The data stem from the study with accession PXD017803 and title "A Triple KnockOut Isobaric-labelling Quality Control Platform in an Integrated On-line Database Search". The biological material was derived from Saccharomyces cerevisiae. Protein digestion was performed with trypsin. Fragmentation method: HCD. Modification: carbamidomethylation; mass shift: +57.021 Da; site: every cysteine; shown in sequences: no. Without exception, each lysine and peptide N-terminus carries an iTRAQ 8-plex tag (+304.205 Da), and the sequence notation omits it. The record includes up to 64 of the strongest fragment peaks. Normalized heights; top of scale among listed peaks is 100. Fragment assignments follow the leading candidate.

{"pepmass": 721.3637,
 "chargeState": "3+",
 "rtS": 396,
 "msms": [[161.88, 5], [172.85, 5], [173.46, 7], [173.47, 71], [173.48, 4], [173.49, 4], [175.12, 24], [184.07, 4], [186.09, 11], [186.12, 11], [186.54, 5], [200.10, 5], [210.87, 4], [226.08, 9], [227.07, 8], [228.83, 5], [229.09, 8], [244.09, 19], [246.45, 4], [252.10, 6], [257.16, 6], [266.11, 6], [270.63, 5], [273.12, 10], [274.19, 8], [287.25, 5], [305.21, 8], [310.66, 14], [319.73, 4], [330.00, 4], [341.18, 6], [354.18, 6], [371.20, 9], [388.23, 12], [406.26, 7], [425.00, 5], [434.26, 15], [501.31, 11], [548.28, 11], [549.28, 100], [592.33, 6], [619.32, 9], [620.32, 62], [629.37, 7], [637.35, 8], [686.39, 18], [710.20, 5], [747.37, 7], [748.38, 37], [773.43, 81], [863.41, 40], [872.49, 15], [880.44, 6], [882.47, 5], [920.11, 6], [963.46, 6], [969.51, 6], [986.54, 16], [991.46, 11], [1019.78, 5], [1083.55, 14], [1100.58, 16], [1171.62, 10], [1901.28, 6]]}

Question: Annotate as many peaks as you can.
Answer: 175.12 [y1 +R]; 274.19 [y2 +V]; 388.23 [y3 +N]; 501.31 [y4 +I]; 629.37 [y5 +Q]; 686.39 [y6 +G]; 773.43 [y7 +S]; 872.49 [y8 +V]; 986.54 [y9 +N]; 1100.58 [y10 +N]; 1171.62 [y11 +A]; 434.26 [b1 +E]; 549.28 [b2 +D]; 620.32 [b3 +A]; 748.38 [b4 +Q]; 863.41 [b5 +D]; 991.46 [b6 +Q]; 257.16 [y2-NH3]; 371.20 [y3-NH3]; 969.51 [y9-NH3]; 1083.55 [y10-NH3]; 406.26 [a1]; 592.33 [a3]; 963.46 [a6]; 186.09 [AN internal]; 200.10 [AQ internal]; 229.09 [NN internal]; 244.09 [QD internal]; 273.12 [SGQ internal]; 305.21 [whole tag]

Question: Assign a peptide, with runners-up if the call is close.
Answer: EDAQDQANNVSGQINVR
Certainty: confident
Alternative assignments: nothing close

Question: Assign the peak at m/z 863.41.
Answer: For m/z 863.41, the assignment is b5: the first 5 residues (EDAQD), charge 1+.

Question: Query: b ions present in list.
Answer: b1, b2, b3, b4, b5 and b6.